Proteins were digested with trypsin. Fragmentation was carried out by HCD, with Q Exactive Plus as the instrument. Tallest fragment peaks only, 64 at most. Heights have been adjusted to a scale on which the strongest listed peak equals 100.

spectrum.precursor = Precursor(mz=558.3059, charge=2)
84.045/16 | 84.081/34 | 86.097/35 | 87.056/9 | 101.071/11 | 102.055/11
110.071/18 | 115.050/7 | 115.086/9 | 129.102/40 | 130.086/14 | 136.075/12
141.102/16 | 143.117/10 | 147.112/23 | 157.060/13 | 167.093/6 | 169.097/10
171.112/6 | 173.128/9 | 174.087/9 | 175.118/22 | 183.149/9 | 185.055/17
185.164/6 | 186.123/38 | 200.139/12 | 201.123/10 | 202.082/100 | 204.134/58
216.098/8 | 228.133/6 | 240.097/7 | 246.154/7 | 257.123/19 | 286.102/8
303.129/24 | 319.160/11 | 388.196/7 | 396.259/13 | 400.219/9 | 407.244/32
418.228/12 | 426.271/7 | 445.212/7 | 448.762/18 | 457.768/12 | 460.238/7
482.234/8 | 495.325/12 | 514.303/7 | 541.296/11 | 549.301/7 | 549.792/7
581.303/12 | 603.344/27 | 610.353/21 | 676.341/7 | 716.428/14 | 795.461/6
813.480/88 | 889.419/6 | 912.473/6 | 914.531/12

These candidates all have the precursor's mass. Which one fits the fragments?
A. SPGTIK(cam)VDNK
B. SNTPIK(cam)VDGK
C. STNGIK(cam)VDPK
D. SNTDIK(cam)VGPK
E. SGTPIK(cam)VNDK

SNTPIK(cam)VDGK, labeled B. For the b and y ions, the match counts are 1 for A, 13 for B, 4 for C, 7 for D and 1 for E.

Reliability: fairly confident, 90%
Fragment matches: 84.081 = imm. K-NH3 | 86.097 = imm. L/I | 87.056 = imm. N | 129.102 = y1-H2O | 130.086 = y1-NH3 | 147.112 = y1 | 174.087 = a2 | 185.055 = b2-NH3 | 186.123 = y2-H2O | 202.082 = b2 | 204.134 = y2 | 216.098 = internal NT | 286.102 = b3-NH3 | 303.129 = b3 | 319.160 = y3 | 396.259 = internal PIK(cam) | 400.219 = y4-H2O | 407.244 = y7^2 | 418.228 = y4 | 448.762 = y8-H2O^2 | 457.768 = y8^2 | 495.325 = internal PIK(cam)V | 549.301 = parent-H2O^2 | 549.792 = parent-NH3^2 | 603.344 = y5 | 610.353 = internal PIK(cam)VD | 716.428 = y6 | 813.480 = y7 | 912.473 = b8 | 914.531 = y8